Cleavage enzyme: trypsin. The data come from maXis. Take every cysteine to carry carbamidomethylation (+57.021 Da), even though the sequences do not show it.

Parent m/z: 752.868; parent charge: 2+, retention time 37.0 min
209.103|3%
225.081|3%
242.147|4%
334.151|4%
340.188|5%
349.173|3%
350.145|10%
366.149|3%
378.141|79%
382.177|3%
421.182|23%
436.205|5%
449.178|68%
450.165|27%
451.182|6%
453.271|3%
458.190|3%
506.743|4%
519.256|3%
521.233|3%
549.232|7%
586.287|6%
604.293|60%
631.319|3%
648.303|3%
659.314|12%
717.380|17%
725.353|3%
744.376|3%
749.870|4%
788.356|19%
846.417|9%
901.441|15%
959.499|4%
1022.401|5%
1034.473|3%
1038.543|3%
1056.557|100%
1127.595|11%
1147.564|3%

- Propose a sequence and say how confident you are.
  [-17.0265]-QEHAPIEIPASSDK [very high, 99%]

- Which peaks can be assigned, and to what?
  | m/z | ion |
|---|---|
| 209.10 | int. HA |
| 340.19 | int. PIE |
| 349.17 | y_3 |
| 350.15 | a_3 |
| 378.14 | b_3 |
| 421.18 | a_4 |
| 436.21 | y_4 |
| 449.18 | b_4 |
| 453.27 | int. PIEI |
| 458.19 | int. PASSD |
| 586.29 | y_6-H2O |
| 604.29 | y_6 |
| 631.32 | a_6 |
| 659.31 | b_6 |
| 717.38 | y_7 |
| 788.36 | b_7 |
| 846.42 | y_8 |
| 901.44 | b_8 |
| 959.50 | y_9 |
| 1038.54 | y_10-H2O |
| 1056.56 | y_10 |
| 1127.60 | y_11 |

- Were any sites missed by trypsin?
  Missed sites: 0.